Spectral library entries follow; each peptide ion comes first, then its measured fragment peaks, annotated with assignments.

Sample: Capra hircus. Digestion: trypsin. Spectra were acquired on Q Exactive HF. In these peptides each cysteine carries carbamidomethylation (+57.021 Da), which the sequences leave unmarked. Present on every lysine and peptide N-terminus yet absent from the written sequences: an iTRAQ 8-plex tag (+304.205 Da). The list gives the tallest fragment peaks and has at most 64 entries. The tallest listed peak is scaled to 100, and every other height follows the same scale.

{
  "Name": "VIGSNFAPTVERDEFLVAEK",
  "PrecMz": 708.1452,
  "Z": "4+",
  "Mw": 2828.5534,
  "mz": [102.055,110.072,141.092,141.104,143.105,145.101,147.109,149.117,159.105,171.113,171.399,173.092,199.108,201.182,203.184,205.191,219.191,221.194,223.202,233.132,255.086,305.209,376.284,404.277,414.198,414.699,418.292,451.313,461.764,487.730,517.361,562.343,574.383,580.357,643.406,651.394,661.417,685.366,750.464,757.452,775.458,799.393,827.390,845.955,894.532,896.982,910.484,919.008,922.523,955.030,970.013,974.460,984.019,984.507,993.559,1040.558,1041.540,1059.545,1087.549,1158.603,1186.586,1532.803,1535.757,2886.517],
  "ab": [6,8,10,6,6,12,17,6,9,11,6,8,6,37,27,10,30,26,8,6,6,24,7,100,6,6,7,56,25,7,44,10,11,28,11,43,14,6,11,6,79,6,16,6,9,7,24,28,20,6,8,17,18,21,13,8,6,8,14,6,6,12,6,7],
  "ion": ["immonium E","","","","","","","","","internal IG","","","internal PT","","","","","","","","","intact tag","a1","b1","","","","y1","","","b2","y2-H2O","b3","y2","b4-H2O","y3","b4","","y4","b5-H2O","b5","","","b13++","a6","","b14++","y13++","b6","","","","b15++","","b7","b16++","","","","","","","",""]
}
Estimated probability: 99%

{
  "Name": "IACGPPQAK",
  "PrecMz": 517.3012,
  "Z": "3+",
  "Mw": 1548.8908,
  "mz": [101.071,110.071,127.087,129.102,133.043,136.076,139.087,141.066,141.092,141.105,143.103,145.100,147.109,149.116,153.108,155.081,157.097,159.104,163.112,165.118,171.075,175.119,181.620,198.087,201.183,203.184,205.190,209.650,215.121,219.193,221.194,223.201,226.117,227.434,245.168,279.680,304.218,305.207,308.190,323.219,362.229,365.721,374.233,376.247,388.242,390.300,392.238,418.294,422.762,440.278,451.314,452.242,489.331,508.335,522.352,558.352,615.373,621.360,633.386,649.369,650.408,706.382,712.428,747.460],
  "ab": [17,68,19,13,29,32,27,14,30,9,16,34,50,19,61,15,19,21,23,18,9,22,17,13,65,56,46,11,10,43,42,22,25,9,11,23,8,70,27,16,9,12,22,12,10,25,11,100,19,12,71,16,45,32,45,16,13,10,12,21,12,88,12,44],
  "ion": ["immonium Q","","","","immonium C(cam)","","","","","","","","","","","","","","","","","","","","","","","","","","","","","","","","","","","","","y4-NH3++","y4++","","","a1","","b1","y5++","","y1","","b2","","y2","","","a3","y3-NH3","b3","y3","b4","","y4"]
}
Estimated probability: 99%